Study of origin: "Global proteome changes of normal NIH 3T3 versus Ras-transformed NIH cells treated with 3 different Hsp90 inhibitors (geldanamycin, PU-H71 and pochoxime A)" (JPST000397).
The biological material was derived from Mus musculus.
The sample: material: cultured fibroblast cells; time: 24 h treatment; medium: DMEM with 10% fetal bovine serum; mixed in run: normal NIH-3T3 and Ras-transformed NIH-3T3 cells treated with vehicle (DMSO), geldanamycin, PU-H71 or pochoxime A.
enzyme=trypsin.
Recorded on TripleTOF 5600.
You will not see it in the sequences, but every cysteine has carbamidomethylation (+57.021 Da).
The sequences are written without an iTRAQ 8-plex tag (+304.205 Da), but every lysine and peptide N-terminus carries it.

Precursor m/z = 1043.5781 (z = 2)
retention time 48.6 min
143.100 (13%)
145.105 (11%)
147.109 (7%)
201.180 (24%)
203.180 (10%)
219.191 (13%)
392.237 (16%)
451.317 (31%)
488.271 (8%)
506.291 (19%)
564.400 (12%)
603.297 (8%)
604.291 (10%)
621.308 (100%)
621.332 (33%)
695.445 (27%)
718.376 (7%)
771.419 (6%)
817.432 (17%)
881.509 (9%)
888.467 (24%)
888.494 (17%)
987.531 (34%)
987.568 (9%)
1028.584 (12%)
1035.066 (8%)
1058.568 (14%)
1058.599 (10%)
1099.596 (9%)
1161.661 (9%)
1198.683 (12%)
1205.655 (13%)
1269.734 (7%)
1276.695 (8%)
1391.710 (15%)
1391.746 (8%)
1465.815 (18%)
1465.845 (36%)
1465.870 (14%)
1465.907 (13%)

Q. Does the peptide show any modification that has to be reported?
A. Modifications to report: none.

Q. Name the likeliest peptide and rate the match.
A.
- SNDPVAVAFADMLK - almost certain

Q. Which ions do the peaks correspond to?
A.
mz,ion
451.317,y1 +K
564.400,y2 +L
695.445,y3 +M
881.509,y5 +AD
1028.584,y6 +F
1099.596,y7 +A
1198.683,y8 +V
1269.734,y9 +A
1465.845,y11 +PV
506.291,b2 +SN
621.308,b3 +D
718.376,b4 +P
817.432,b5 +V
888.467,b6 +A
987.531,b7 +V
1058.568,b8 +A
1205.655,b9 +F
1276.695,b10 +A
1391.710,b11 +D
488.271,b2-H2O
603.297,b3-H2O
604.291,b3-NH3
1035.066,precursor-NH3++